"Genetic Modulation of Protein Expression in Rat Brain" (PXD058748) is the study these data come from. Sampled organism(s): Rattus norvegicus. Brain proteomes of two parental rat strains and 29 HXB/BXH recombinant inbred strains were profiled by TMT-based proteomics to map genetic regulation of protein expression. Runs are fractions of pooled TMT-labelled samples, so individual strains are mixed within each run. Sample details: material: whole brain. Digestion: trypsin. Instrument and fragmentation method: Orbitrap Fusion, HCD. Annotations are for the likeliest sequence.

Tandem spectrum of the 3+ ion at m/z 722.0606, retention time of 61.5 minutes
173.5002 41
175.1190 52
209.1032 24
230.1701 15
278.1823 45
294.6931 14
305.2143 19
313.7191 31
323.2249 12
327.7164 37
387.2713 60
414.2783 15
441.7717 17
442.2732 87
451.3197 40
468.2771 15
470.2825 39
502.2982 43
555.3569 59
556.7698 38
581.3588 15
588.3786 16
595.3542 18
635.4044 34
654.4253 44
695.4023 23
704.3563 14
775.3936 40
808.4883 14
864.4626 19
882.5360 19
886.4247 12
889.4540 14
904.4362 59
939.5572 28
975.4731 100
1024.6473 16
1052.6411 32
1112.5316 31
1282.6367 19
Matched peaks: 175.1190 (y1 +R), 387.2713 (y3 +LV), 502.2982 (y4 +D), 704.3563 (y6 +SD), 775.3936 (y7 +A), 904.4362 (y8 +E), 975.4731 (y9 +A), 1112.5316 (y10 +H), 556.7698 (y10^2+), 1282.6367 (y12 +GL), 442.2732 (b1 +(+304.21)-H), 555.3569 (b2 +L), 278.1823 (b2^2+), 654.4253 (b3 +V), 327.7164 (b3^2+), 882.5360 (b5 +ID), 441.7717 (b5^2+), 939.5572 (b6 +G), 470.2825 (b6^2+), 1052.6411 (b7 +L), 595.3542 (b8^2+ +H), 889.4540 (b14^2+), 886.4247 (y8-H2O), 414.2783 (a1), 1024.6473 (a7), 209.1032 (int. HA), 305.2143 (whole tag)
Best hit: (+304.21)-HLVIDGLHAEASDDLVR, 99%
Mods: a TMTpro tag on the N-terminus
Monoisotopic mass: 2163.1609 Da
Precursor error: -0.4 ppm
Intensity explained: 77%
Cleavages seen: 13 of 16
From protein: Mitochondrial intermediate peptidase (Mipep, Q01992)
Location: 246-262
Species: Rattus norvegicus
Residues the ladder does not order: I4-D5, S12-D13, L15-V16